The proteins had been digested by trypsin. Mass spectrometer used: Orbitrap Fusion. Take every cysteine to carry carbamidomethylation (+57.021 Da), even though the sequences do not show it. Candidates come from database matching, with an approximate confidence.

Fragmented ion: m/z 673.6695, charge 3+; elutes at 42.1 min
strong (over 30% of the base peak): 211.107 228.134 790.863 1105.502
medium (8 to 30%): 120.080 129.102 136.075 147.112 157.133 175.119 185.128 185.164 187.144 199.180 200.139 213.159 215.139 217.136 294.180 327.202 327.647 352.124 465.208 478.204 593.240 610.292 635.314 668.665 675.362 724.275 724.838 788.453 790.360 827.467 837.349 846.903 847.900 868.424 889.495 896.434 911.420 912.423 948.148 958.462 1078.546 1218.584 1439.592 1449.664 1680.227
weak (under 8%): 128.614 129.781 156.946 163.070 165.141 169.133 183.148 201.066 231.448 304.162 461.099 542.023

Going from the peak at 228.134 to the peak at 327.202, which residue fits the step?
Peak-to-peak difference 99.068; matches valine (V), residue mass 99.068.

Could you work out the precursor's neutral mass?
2017.987 Da, calculated as (m/z − 1.00728) × 3.

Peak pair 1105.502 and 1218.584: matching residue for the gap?
gap=113.082; residue=leucine or isoleucine (L/I); residue mass=113.084

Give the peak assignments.
228.134: b2, 1105.502: y9, 211.107: b2-NH3, 790.863: y13 2+ iso1, 896.434: y15 2+, 147.112: y1, 185.164: internal-VI-CO, 294.180: y2, 129.102: y1-H2O, 120.080: immonium F, 724.838: y12 2+, 790.360: y13 2+, 213.159: internal-VI, 327.202: b3, 912.423: y7 iso1, 1218.584: y10, 911.420: y7, 200.139: a2, 846.903: y14 2+

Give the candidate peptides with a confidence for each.
1. VQVIMTELGHMEDEIFK - confident